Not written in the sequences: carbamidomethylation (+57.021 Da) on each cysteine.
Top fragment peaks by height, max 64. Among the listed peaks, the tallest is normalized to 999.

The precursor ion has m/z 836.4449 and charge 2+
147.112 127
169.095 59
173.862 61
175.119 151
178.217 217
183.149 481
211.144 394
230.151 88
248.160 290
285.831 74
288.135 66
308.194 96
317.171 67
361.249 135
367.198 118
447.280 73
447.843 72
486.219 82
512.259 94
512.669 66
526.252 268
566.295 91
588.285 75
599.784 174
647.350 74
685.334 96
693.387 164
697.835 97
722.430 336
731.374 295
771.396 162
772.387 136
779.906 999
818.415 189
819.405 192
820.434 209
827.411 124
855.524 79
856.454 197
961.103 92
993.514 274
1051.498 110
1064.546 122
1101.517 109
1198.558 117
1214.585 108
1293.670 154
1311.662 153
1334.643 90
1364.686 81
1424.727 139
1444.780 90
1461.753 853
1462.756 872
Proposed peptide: LPPATQAHYGGAFLTK
How sure: 99%
Lower-ranked matches: none
Mods: none
Molecular formula: C78H118N20O21
Calculated mass: 1670.8780 Da
Intensity explained: 63%
Bonds covered: 11 of 15
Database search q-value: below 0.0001
Organism: Homo sapiens
Identified fragments: y1 at 147.112, PA internal at 169.095, a2 at 183.149, b2 at 211.144, y2-H2O at 230.151, y2 at 248.160, b3 at 308.194, y3 at 361.249, PPAT internal at 367.198, PPATQA internal at 566.295, y11-NH3 2+ at 588.285, y7 at 693.387, y14 2+ at 731.374, y15-NH3 2+ at 771.396, y15 2+ at 779.906, y8 at 856.454, y9 at 993.514, y10 at 1064.546, y12 at 1293.670, b13 at 1311.662, y13 at 1364.686, b14 at 1424.727, y14 at 1461.753, y14 iso1 at 1462.756

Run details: Sample source (organism): Homo sapiens. RPE pellets freeze/thawed, differential centrifugation to organelle-enriched fraction; surfactant cocktail extraction, precipitation, on-pellet tryptic digestion; nano-LC (65 cm C18, 180 min) Orbitrap Fusion Lumos DDA, HCD, 240k MS1 (IonStar label-free). Peptides were generated by digestion with trypsin. Note that the instrument was Orbitrap Fusion Lumos.